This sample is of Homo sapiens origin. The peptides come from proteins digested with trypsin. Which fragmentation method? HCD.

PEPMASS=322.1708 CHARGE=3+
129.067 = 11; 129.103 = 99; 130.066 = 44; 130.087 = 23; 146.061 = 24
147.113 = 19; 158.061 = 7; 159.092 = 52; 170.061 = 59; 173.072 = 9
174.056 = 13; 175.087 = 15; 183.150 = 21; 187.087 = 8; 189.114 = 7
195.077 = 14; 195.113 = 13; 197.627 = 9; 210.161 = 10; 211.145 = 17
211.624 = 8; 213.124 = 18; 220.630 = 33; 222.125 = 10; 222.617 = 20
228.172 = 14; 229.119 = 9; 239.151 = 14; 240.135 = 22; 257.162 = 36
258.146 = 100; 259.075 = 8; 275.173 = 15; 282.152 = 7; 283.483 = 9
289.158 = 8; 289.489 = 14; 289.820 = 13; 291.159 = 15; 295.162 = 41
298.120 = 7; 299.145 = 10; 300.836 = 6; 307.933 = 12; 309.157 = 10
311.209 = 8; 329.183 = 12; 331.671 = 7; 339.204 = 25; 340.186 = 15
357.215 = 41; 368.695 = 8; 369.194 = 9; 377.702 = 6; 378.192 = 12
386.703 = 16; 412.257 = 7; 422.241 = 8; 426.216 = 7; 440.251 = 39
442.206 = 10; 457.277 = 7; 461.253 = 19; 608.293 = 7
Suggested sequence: KVEM[+15.9949]WQK
Match confidence: confident
Modified residues: oxidation on M4
Formula: C43H69N11O12S
Monoisotopic mass: 963.4848 Da
Precursor mass error: +6.0 ppm
Intensity explained: 46%
Species: Homo sapiens
Observed mass: 963.491 Da
Assignments:
* 147.113 = y1
* 275.173 = y2
* 461.253 = y3
* 608.293 = y4
* 228.172 = b2
* 357.215 = b3
* 129.103 = y1-H2O
* 130.087 = y1-NH3
* 257.162 = y2-H2O
* 258.146 = y2-NH3
* 222.617 = y3-NH3++
* 210.161 = b2-H2O
* 211.145 = b2-NH3
* 339.204 = b3-H2O
* 340.186 = b3-NH3
* 440.251 = b4-CH4SO
* 300.836 = prec-CH4SO+++
* 159.092 = Imm-W